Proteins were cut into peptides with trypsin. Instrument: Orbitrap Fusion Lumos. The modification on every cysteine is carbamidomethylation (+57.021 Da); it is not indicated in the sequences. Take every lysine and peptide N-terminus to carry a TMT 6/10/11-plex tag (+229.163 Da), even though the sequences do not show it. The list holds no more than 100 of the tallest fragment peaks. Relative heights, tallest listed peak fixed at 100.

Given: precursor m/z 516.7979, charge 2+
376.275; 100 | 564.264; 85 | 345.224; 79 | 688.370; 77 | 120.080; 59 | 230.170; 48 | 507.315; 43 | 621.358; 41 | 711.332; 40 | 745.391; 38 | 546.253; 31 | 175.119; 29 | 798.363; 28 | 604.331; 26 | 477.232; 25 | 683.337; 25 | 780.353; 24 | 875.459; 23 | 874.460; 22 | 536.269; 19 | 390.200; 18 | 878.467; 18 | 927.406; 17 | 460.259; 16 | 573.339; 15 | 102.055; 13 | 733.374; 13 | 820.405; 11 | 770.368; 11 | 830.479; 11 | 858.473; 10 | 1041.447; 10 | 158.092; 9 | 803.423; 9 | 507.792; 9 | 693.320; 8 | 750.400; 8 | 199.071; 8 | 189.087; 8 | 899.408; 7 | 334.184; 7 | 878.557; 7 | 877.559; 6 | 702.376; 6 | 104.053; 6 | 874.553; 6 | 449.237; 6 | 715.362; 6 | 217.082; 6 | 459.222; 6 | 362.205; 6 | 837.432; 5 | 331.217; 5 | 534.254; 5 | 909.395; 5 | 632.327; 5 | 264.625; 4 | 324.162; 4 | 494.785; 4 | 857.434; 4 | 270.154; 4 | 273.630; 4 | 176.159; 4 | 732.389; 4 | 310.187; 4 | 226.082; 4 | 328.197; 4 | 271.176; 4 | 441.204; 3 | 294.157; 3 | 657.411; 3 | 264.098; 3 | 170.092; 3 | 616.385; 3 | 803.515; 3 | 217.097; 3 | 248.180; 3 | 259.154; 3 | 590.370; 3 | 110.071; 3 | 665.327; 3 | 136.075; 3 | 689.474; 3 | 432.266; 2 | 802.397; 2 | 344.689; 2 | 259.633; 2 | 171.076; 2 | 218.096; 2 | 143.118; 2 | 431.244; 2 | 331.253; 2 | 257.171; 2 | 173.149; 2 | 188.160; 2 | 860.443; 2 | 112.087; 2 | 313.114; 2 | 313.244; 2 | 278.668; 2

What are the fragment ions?
175.119: y1 +R
345.224: y3 +GL
702.376: y6 +ELD
331.217: b1 +T
460.259: b2 +E
573.339: b3 +L
688.370: b4 +D
745.391: b5 +G
858.473: b6 +L
158.092: y1-NH3
271.176: y2-NH3
328.197: y3-NH3
432.266: a2
830.479: a6
507.792: precursor-H2O²⁺
102.055: immonium E
112.087: immonium R-NH3
230.170: tag ion

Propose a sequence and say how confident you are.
{"TELDGLR": "very high, 98%"}

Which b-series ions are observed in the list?
b1, b2, b3, b4, b5 and b6.